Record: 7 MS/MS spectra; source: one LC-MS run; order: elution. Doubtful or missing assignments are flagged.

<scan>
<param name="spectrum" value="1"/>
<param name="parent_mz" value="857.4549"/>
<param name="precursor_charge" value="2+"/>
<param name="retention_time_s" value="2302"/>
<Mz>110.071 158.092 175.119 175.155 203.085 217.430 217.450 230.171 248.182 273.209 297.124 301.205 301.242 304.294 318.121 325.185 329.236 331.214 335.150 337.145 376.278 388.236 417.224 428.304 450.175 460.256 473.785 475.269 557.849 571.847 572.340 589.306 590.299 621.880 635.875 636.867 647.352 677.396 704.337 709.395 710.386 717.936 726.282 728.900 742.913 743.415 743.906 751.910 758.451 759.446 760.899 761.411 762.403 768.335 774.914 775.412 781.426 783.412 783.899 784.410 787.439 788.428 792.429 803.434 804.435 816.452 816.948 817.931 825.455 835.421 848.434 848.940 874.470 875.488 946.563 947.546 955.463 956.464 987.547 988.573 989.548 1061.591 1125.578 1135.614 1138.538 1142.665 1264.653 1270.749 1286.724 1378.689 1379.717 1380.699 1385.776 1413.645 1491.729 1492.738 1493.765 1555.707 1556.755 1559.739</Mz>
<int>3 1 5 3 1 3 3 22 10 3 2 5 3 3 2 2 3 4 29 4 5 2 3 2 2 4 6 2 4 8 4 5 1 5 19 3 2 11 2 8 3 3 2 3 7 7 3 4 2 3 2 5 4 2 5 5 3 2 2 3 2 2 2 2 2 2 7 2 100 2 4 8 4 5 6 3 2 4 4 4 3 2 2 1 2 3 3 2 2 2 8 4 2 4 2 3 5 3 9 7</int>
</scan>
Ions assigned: [(297.124, "y2 +MF"), (768.335, "y6"), (1125.578, "y7 +K(tmt)"), (331.214, "b1 +(tmt)-T"), (460.256, "b2 +E"), (589.306, "b3 +E"), (946.563, "b4 +K(tmt)"), (1142.665, "b6 +PV"), (571.847, "b6^2"), (1270.749, "b7 +Q"), (635.875, "b7^2"), (709.395, "b8^2 +M(ox)"), (774.914, "b9^2 +M"), (825.455, "precursor-CH4SO^2"), (848.434, "precursor-H2O^2"), (848.940, "precursor-NH3^2"), (230.171, "cleaved tag"), (775.412, "b9^2+i")]
Candidates, best first: {"(tmt)-TEEK(tmt)PVQM(ox)MF": 0.99}

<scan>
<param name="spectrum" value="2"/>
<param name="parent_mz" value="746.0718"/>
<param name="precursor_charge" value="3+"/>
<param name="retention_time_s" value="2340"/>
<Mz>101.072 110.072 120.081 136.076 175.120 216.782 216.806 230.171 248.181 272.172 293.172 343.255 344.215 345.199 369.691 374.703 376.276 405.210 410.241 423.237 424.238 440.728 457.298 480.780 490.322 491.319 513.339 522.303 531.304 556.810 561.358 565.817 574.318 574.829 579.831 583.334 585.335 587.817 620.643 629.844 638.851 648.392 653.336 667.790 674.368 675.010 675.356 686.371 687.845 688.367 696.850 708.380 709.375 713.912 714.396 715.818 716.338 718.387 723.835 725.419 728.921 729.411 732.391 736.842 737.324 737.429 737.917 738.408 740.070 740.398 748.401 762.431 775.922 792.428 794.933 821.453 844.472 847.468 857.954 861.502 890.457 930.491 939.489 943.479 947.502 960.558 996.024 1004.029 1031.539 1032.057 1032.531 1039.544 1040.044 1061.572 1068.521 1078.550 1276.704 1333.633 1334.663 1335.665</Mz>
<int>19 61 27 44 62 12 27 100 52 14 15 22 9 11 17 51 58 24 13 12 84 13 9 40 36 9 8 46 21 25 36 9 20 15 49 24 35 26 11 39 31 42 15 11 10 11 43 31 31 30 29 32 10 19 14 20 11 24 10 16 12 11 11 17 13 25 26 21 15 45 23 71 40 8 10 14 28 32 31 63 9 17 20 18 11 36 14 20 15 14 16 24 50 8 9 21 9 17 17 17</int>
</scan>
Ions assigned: [(175.120, "y1 +R"), (522.303, "y4 +YLA"), (821.453, "y7 +LGE"), (1078.550, "y9 +QE"), (775.922, "y11^2 +K(tmt)D"), (890.457, "y13^2 +ND"), (344.215, "b1 +(tmt)-N"), (457.298, "b2 +L"), (686.371, "b4 +ND"), (579.831, "b6^2 +K(tmt)D"), (857.954, "b11^2"), (939.489, "b12^2 +Y"), (996.024, "b13^2 +L"), (1031.539, "b14^2 +A"), (930.491, "b12-H2O^2"), (740.070, "precursor-H2O^3"), (740.398, "precursor-NH3^3"), (101.072, "imm(Q)"), (136.076, "imm(Y)"), (230.171, "cleaved tag")]
Candidates, best first: {"(tmt)-NLNDK(tmt)DQELGEYLAR": 0.99}

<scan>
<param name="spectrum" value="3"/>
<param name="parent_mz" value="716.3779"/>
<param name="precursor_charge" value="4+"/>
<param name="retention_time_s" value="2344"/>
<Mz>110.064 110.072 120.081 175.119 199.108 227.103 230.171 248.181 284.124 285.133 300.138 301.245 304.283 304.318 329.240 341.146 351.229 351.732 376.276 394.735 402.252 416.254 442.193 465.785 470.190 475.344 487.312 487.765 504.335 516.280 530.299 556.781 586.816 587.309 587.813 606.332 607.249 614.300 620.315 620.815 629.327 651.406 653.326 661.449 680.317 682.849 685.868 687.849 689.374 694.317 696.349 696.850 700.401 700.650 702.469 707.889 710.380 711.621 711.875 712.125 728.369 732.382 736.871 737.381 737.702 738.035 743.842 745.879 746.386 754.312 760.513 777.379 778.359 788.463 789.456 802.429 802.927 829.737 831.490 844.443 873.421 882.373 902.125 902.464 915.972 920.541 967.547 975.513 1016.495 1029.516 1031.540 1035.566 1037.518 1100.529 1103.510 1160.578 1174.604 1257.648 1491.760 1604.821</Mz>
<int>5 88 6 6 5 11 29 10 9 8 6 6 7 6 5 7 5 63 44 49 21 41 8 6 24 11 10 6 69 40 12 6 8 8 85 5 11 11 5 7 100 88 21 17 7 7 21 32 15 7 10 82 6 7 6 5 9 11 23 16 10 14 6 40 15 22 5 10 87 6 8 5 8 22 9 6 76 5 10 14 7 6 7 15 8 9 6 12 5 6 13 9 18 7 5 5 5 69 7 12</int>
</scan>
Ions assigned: [(376.276, "y1 +K(tmt)"), (504.335, "y2 +Q"), (651.406, "y3 +F"), (788.463, "y4 +H"), (394.735, "y4^2"), (487.765, "y6^2 +GE"), (1031.540, "y7 +G"), (516.280, "y7^2"), (1160.578, "y8 +E"), (1257.648, "y9 +P"), (629.327, "y9^2"), (685.868, "y10^2 +I"), (844.443, "y13^2 +MSV"), (702.469, "b2 +(tmt)-K(tmt)D"), (351.732, "b2^2"), (831.490, "b3 +E"), (416.254, "b3^2"), (530.299, "b5^2 +PM"), (1174.604, "b6 +D"), (587.813, "b6^2"), (653.326, "b7^2 +M"), (696.850, "b8^2 +S"), (1491.760, "b9 +V"), (746.386, "b9^2"), (1604.821, "b10 +I"), (802.927, "b10^2"), (915.972, "b12^2 +PE"), (1037.518, "b15^2 +GGE"), (737.702, "b16^3 +H"), (487.312, "y2-NH3"), (620.315, "y9-H2O^2"), (620.815, "y9-NH3^2"), (687.849, "b8-H2O^2"), (737.381, "b9-H2O^2"), (711.621, "precursor-H2O^4"), (711.875, "precursor-NH3^4"), (199.108, "internal-EP-CO"), (227.103, "internal-EP"), (284.124, "internal-PEG"), (285.133, "internal-HF"), (341.146, "internal-PEGG"), (470.190, "internal-PEGGE"), (607.249, "internal-PEGGEH"), (110.072, "imm(H)"), (120.081, "imm(F)"), (230.171, "cleaved tag"), (712.125, "precursor-NH3^4+i"), (738.035, "b16^3+i")]
Candidates, best first: {"(tmt)-K(tmt)DEPMDMSVIPEGGEHFQK(tmt) at M+1": 0.99}

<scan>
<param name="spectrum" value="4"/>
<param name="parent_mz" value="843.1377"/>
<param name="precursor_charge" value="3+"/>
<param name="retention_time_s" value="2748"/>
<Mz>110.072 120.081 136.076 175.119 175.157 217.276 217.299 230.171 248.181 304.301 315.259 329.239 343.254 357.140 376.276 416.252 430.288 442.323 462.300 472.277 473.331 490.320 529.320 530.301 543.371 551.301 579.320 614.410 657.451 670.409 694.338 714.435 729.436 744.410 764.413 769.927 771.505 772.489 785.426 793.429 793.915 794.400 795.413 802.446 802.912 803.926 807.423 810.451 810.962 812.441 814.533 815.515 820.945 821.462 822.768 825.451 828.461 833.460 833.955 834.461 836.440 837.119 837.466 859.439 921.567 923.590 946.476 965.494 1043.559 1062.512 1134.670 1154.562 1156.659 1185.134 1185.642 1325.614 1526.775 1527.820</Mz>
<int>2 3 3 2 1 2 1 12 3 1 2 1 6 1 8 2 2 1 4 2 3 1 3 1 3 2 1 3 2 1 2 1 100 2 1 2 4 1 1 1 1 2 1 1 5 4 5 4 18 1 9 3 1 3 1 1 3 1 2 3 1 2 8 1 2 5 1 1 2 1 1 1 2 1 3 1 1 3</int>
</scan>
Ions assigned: [(376.276, "y1 +K(tmt)"), (921.567, "y6"), (802.912, "y12^2"), (965.494, "y15^2 +PLD"), (329.239, "b1 +(tmt)-V"), (442.323, "b2 +I"), (923.590, "b6"), (462.300, "b6^2"), (803.926, "b12^2"), (794.400, "y12-NH3^2"), (795.413, "b12-NH3^2"), (837.466, "precursor-NH3^3"), (120.081, "imm(F)"), (136.076, "imm(Y)"), (230.171, "cleaved tag")]
Candidates, best first: {"(tmt)-VIRPLDQPSSFDATPYIK(tmt) and a sodium ion in place of a proton (+21.982 Da), position not fixed by the fragments": 0.40}

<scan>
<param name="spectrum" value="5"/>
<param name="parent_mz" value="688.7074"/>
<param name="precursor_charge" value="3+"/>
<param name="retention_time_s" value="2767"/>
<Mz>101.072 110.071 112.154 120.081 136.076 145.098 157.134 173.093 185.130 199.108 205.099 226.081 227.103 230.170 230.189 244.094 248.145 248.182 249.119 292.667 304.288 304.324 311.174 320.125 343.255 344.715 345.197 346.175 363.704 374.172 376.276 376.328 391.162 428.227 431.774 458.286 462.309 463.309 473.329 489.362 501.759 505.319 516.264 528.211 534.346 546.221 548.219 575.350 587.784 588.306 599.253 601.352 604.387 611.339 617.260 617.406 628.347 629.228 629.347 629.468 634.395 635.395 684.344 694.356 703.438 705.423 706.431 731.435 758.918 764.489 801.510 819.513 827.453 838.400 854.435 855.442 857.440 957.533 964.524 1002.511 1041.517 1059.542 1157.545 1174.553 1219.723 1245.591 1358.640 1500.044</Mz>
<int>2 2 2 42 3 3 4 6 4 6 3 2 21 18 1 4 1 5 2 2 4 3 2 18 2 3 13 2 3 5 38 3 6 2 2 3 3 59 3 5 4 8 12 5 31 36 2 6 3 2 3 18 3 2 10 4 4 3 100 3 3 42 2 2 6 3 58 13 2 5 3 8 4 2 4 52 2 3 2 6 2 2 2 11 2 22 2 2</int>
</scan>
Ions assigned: [(376.276, "y1 +K(tmt)"), (463.309, "y2 +S"), (534.346, "y3 +A"), (635.395, "y4 +T"), (706.431, "y5 +A"), (819.513, "y6 +I"), (345.197, "b1 +(tmt)-N(deam)"), (516.264, "b3 +GN"), (629.347, "b4 +L"), (855.442, "b6 +PE"), (1002.511, "b7 +F"), (1059.542, "b8 +G"), (1174.553, "b9 +D"), (1245.591, "b10 +A"), (344.715, "y5-H2O^2"), (801.510, "y6-H2O"), (611.339, "b4-H2O"), (1041.517, "b8-H2O"), (601.352, "a4"), (827.453, "a6"), (145.098, "internal-AT-CO"), (157.134, "internal-AI-CO"), (173.093, "internal-AT"), (185.130, "internal-AI"), (199.108, "internal-PE-CO"), (205.099, "internal-FG"), (227.103, "internal-PE"), (244.094, "internal-GDA"), (320.125, "internal-FGD"), (374.172, "internal-PEF"), (391.162, "internal-FGDA"), (546.221, "internal-PEFGD"), (617.260, "internal-PEFGDA"), (120.081, "imm(F)"), (230.170, "cleaved tag")]
Candidates, best first: {"(tmt)-N(deam)GNLPEFGDAIATASK(tmt)": 0.99}

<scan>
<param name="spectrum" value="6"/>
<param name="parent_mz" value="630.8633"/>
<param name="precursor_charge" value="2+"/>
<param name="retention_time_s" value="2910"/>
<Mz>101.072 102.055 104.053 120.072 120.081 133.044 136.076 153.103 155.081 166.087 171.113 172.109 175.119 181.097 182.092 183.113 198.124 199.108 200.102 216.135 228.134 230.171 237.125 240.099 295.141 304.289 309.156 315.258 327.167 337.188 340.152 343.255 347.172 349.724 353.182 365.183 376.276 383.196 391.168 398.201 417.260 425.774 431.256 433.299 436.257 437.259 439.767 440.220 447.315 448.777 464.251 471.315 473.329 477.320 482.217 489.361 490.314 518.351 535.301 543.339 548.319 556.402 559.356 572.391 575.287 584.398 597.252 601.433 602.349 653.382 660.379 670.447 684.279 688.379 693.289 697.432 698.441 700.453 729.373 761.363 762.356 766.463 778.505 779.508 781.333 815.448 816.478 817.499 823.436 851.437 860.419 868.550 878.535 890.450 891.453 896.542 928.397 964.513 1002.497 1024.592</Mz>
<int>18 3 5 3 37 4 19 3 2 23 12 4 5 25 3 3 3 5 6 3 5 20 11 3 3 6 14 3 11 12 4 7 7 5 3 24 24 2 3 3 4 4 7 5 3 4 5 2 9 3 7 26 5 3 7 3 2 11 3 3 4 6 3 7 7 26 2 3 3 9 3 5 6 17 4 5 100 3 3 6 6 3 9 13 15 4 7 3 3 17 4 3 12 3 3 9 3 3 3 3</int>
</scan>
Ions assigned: [(166.087, "y1 +F"), (237.125, "y2 +A"), (365.183, "y3 +Q"), (343.255, "b1 +(tmt)-L"), (471.315, "b2 +Q"), (584.398, "b3 +L"), (698.441, "b4 +N"), (896.542, "b6 +PT"), (1024.592, "b7 +Q"), (347.172, "y3-H2O"), (878.535, "b6-H2O"), (315.258, "a1"), (556.402, "a3"), (670.447, "a4"), (868.550, "a6"), (309.156, "internal-PTQ-H2O"), (327.167, "internal-PTQ"), (398.201, "internal-PTQA"), (101.072, "imm(Q)"), (120.081, "imm(F)"), (230.171, "cleaved tag")]
Candidates, best first: {"(tmt)-LQLNPTQAF": 0.99}

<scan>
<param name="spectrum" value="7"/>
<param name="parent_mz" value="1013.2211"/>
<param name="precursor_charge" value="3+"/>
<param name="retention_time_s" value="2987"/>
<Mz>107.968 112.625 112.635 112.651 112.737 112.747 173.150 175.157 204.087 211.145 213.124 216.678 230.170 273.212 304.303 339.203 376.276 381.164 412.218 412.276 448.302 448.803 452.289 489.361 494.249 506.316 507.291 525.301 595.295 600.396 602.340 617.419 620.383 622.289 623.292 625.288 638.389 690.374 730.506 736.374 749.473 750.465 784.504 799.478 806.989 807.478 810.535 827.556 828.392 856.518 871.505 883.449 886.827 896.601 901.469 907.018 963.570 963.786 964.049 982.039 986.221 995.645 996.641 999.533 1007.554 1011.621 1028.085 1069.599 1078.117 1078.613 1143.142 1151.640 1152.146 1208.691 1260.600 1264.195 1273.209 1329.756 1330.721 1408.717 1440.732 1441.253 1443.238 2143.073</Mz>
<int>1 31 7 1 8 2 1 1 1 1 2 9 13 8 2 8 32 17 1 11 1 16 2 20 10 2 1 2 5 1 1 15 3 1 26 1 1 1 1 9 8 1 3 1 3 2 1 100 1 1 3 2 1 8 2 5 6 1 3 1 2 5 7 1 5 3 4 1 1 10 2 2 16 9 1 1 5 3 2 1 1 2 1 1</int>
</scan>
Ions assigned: [(376.276, "y1 +K(tmt)"), (896.601, "y3 +YK(tmt)"), (448.803, "y3^2"), (1078.117, "y12^2"), (1151.640, "y13^2 +F"), (381.164, "b1 +(tmt)-C(triox)"), (494.249, "b2 +L"), (623.292, "b3 +E"), (736.374, "b4 +L"), (883.449, "b5 +F"), (1069.599, "y12-NH3^2"), (1143.142, "y13-NH3^2"), (1264.195, "y15-NH3^2"), (595.295, "a3"), (1007.554, "precursor-NH3^3"), (230.170, "cleaved tag")]
Candidates, best first: {"(tmt)-C(triox)LELFTELAEDK(tmt)ENYK(tmt)K(tmt)": 0.40}

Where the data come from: Sampled organism(s): Rattus norvegicus. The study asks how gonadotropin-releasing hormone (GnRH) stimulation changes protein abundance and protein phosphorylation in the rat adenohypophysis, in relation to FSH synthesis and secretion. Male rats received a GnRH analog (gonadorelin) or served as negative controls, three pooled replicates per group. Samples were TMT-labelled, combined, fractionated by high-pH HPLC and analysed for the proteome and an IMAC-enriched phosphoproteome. Experimental condition: material: adenohypophysis; multiplexed conditions: negative control and GnRH (gonadorelin) treated. Protein cleavage by trypsin. Instrument = Q Exactive HF; fragmentation = HCD.